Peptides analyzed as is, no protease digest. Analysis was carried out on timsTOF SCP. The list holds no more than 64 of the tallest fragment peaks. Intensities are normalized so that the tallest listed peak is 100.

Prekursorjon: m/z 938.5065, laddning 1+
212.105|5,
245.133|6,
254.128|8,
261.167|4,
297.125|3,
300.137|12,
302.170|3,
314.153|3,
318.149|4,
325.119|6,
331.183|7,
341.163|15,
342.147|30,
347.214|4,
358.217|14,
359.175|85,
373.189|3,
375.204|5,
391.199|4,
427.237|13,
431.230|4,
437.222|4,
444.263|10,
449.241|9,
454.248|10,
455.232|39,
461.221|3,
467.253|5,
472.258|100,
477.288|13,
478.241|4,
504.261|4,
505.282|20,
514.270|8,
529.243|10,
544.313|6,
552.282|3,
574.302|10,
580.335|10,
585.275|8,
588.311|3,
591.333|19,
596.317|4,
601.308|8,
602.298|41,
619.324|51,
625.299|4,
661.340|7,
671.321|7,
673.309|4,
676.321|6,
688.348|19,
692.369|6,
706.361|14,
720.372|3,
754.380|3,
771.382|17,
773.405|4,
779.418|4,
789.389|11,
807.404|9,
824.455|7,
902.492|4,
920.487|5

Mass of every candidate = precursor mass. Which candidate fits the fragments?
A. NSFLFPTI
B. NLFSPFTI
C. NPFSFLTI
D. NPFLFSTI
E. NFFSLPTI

The answer is NPFLFSTI, option D.

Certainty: 99%
Peak annotations:
472.258,b4
359.175,b3
619.324,b5
602.298,b5-NH3
455.232,b4-NH3
505.282,int. PFLF
591.333,a5
688.348,b6-H2O
358.217,int. PFL
706.361,b6
789.389,b7-H2O
444.263,a4
454.248,b4-H2O
580.335,y5
449.241,y4-H2O
807.404,b7
601.308,b5-H2O
824.455,y7
331.183,a3
245.133,int. PF
212.105,b2
467.253,y4
920.487,precursor-H2O
779.418,a7
302.170,y3-H2O